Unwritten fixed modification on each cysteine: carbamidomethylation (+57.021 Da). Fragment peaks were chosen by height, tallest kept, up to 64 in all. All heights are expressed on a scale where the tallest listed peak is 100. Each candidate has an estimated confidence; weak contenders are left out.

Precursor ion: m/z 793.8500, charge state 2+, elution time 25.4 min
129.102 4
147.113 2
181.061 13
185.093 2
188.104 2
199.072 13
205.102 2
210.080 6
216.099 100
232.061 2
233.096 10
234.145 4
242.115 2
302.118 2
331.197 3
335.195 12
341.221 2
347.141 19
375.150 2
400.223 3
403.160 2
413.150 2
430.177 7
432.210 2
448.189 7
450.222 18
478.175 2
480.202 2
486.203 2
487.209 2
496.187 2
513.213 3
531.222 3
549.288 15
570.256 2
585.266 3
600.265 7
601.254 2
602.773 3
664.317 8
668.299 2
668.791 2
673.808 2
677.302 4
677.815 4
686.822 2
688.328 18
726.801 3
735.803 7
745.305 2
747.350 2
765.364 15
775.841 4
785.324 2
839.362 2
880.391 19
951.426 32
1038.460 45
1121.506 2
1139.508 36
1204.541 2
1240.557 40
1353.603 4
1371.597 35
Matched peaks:
147.113  y1
234.145  y2
335.195  y3
450.222  y4
549.288  y5
664.317  y6
765.364  y7
880.391  y8
951.426  y9
1038.460  y10
1139.508  y11
570.256  y11++
1240.557  y12
1371.597  y13
216.099  b2
347.141  b3
448.189  b4
129.102  y1-H2O
432.210  y4-H2O
747.350  y7-H2O
1121.506  y11-H2O
677.302  y13-H2O++
199.072  b2-NH3
430.177  b4-H2O
531.222  b5-H2O
188.104  a2
205.102  internal MT-CO
233.096  internal MT
375.150  internal TSAD
Putative peptide: SQMTTSADTDVDTSK
Estimated confidence: 99%
Theoretical neutral mass: 1585.6777 Da; Intensity explained: 79%; Bond coverage: 13 of 14; Taxon: Homo sapiens; Observed mass: 1585.685 Da

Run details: Sample species: Homo sapiens. Fragmented by HCD.